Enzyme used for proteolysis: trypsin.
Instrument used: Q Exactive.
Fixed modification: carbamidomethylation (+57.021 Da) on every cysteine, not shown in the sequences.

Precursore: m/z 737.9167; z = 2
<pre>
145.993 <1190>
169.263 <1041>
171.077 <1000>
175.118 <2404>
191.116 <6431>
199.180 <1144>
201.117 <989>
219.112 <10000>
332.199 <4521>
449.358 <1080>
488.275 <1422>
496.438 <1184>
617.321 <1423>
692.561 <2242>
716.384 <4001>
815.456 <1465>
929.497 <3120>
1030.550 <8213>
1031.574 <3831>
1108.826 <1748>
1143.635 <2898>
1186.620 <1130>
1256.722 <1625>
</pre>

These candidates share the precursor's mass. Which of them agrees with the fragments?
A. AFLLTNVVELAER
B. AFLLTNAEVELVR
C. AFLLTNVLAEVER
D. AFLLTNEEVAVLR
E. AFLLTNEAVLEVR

A, AFLLTNVVELAER. The matched b and y ions number 11 for A, 8 for B, 9 for C, 8 for D and 8 for E.

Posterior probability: 0.99
Identified fragments: 219.112 [b2] | 1030.550 [y9] | 191.116 [a2] | 332.199 [b3] | 716.384 [y6] | 929.497 [y8] | 1143.635 [y10] | 175.118 [y1] | 1256.722 [y11] | 815.456 [y7] | 617.321 [y5] | 488.275 [y4]